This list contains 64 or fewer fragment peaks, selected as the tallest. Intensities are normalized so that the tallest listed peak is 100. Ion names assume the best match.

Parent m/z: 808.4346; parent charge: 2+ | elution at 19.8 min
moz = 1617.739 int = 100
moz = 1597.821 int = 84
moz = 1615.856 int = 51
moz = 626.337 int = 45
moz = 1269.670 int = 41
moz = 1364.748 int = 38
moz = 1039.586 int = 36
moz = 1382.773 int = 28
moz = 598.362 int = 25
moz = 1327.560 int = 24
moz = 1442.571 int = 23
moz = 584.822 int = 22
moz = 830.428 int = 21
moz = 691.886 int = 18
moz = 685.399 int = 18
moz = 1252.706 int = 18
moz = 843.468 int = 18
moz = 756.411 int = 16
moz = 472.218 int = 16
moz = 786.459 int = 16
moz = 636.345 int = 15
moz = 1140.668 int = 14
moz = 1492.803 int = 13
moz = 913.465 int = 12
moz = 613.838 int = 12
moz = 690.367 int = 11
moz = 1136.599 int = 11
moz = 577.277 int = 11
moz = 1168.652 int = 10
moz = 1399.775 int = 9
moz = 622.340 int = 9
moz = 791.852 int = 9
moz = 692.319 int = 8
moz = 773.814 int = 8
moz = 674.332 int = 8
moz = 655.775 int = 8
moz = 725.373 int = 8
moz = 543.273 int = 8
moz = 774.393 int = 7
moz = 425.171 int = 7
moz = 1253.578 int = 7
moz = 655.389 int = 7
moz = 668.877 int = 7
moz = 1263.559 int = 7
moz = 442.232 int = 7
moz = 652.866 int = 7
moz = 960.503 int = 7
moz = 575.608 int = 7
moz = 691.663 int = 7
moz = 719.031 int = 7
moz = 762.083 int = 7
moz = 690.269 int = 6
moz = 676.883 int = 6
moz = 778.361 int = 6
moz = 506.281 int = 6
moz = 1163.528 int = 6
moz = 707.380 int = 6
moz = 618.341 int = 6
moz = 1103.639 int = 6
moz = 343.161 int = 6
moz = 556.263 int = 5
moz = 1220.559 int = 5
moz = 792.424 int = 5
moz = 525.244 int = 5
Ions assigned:
precursor	1615.856
b13-H2O 2+	626.337
b13	1269.670
b14-H2O	1364.748
b11	1039.586
b14	1382.773
b6	598.362
b12 2+	584.822
y8	830.428
b14 2+	691.886
b7	685.399
b9	843.468
b8	786.459
b15-H2O	1492.803
y9-H2O	913.465
y5	577.277
b12	1168.652
STGP internal	343.161
Interpretation: RVVSGVSTGPVETLQS - 99%
Modified residues: none
Molecular formula: C68H118N20O25
Calculated mass: 1614.8577 Da
Intensity explained: 43%
Bonds covered: 8 of 15
Neutral mass: 1614.855 Da
Order not fixed by the main ion series: R1-V6, P10-V11, Q15-S16

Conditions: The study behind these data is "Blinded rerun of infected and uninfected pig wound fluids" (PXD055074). The sample was sourced from Sus scrofa domesticus. Sample details: material: wound fluid from dressing; time: 24 hours post infection (day 1); extract: endogenous peptides (30 kDa filtrate). Proteolytic enzyme: trypsin. MS instrument: timsTOF HT.